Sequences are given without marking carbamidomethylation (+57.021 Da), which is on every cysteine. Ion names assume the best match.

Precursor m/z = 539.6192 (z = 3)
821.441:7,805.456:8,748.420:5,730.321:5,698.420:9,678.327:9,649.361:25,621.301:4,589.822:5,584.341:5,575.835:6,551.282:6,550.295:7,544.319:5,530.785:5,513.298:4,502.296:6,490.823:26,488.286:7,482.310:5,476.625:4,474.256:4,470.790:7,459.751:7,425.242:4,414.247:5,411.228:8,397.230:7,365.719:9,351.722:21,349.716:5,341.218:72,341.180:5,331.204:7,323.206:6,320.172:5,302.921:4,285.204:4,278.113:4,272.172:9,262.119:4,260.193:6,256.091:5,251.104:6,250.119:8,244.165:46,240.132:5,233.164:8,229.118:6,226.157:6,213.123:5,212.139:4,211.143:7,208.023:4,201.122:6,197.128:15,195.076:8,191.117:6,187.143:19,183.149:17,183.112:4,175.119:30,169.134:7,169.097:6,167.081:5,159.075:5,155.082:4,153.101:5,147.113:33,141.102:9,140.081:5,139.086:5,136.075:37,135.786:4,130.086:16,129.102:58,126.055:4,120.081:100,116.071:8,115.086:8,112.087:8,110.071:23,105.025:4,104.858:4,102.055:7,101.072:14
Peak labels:
147.113,y1
244.165,y2
341.218,y3
488.286,y4
698.420,y6
349.716,y6(2+)
285.204,b2
320.172,b5(2+)
129.102,y1-H2O
130.086,y1-NH3
323.206,y3-H2O
584.341,y5-NH3
821.441,b7-H3PO4
411.228,b7-H3PO4(2+)
459.751,b8-H3PO4(2+)
589.822,b10-H3PO4(2+)
112.087,immonium R-NH3
120.081,immonium F
Best candidate: RKPPCS[Phospho]LPLFPPK [0.99]
PTMs: phosphorylation on S6; Molecular formula: C72H118N19O19PS; Error: +3.0 ppm; Explained intensity: 42%; Cleavages seen: 7 of 12; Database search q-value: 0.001; Protein match: CapZ-interacting protein (RCSD1, Q6JBY9); Residues: 45-57; Species: Homo sapiens

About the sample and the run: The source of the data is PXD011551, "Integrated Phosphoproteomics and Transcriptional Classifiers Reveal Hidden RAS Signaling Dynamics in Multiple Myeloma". The sample is from Homo sapiens. Experimental condition: health: multiple myeloma; strain: AMO-1; extract: phosphopeptide enrichment (Fe3+-IMAC). Protein cleavage by trypsin. The peptide ions were fragmented by HCD; the mass spectrometer was Q Exactive Plus.